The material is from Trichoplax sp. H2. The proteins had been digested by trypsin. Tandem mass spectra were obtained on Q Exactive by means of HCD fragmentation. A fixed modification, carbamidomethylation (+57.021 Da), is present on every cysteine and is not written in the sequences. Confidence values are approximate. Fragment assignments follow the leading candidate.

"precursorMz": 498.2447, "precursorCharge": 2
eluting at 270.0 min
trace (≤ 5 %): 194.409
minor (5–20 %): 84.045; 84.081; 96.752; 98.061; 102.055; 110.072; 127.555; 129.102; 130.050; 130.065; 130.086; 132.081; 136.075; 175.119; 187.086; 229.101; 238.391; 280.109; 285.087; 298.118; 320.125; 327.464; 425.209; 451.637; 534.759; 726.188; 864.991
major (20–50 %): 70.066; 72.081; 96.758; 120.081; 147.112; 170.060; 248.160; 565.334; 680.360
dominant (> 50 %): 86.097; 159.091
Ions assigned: 147.112 -> y1, 248.160 -> y2, 565.334 -> y5, 680.360 -> y6, 130.050 -> b1, 129.102 -> y1-H2O, 130.086 -> y1-NH3, 425.209 -> y7-NH3 2+, 298.118 -> b2-H2O, 102.055 -> a1, 320.125 -> internal-DGF, 84.081 -> immonium K-NH3, 86.097 -> immonium L/I, 120.081 -> immonium F, 159.091 -> immonium W
Interpretation: (+42.01)-SWDGFITK
Confidence in the match: secure, 99%
Modified residues: acetylation on the N-terminus; Formula: C47H66N10O14; Calculated mass: 994.4760 Da; Error: -1.2 ppm; Cleavages seen: 5 of 7; Precursor neutral mass: 994.475 Da